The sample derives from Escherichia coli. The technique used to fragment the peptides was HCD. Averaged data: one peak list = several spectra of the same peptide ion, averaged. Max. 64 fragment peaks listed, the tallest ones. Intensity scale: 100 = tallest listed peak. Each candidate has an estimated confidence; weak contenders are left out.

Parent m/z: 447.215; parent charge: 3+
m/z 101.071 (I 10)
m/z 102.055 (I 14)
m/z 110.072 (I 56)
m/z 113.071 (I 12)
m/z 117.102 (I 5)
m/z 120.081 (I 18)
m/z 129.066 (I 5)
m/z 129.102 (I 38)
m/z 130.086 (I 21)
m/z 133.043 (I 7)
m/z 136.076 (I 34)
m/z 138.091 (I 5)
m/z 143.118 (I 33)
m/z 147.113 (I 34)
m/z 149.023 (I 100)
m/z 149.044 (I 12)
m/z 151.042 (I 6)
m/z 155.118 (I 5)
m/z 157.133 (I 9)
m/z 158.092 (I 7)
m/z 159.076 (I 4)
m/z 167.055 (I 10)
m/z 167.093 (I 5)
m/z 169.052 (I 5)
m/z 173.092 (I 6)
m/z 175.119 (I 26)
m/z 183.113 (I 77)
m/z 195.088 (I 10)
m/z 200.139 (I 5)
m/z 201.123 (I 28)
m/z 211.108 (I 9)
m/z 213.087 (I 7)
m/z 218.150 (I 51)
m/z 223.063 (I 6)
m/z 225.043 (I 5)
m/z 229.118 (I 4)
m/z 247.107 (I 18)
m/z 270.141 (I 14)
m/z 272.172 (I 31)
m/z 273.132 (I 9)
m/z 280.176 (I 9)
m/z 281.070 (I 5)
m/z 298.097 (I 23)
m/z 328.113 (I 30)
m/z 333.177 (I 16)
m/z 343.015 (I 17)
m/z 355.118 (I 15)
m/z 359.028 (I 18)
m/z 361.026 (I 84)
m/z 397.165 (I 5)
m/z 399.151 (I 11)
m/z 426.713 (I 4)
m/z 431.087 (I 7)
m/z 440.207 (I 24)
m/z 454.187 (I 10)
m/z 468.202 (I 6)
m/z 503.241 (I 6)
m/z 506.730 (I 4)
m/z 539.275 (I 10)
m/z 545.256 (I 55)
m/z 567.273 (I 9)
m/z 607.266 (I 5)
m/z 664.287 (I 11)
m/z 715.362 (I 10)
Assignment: EVVC(+57.02)HGIPDDAK - 99%
Modifications: carbamidomethylation on C4 | Molecular formula: C56H90N16O20S | Calculated mass: 1338.6238 Da | Source protein: Methionine aminopeptidase (map, P0AE18) | Species: Escherichia coli | Order not fixed by the main ion series: E1-V2, G6-I7, P8-D9
Fragment matches: a1 at 102.06; imm H at 110.07; y1-H2O at 129.10; y1-NH3 at 130.09; imm C(cam) at 133.04; y1 at 147.11; y3++ at 167.09; y2-H2O at 200.14; a2 at 201.12; b2-H2O at 211.11; y2 at 218.15; b2 at 229.12; y5++ at 273.13; internal PDD at 328.11; y3 at 333.18; internal C(+57.02)HG at 355.12; internal VC(+57.02)H at 397.17; internal PDDA at 399.15; y8++ at 426.71; internal VC(+57.02)HG at 454.19; internal C(+57.02)HGI at 468.20; y9++ at 506.73; y5 at 545.26; b5-H2O at 607.27; b6-H2O at 664.29; y7 at 715.36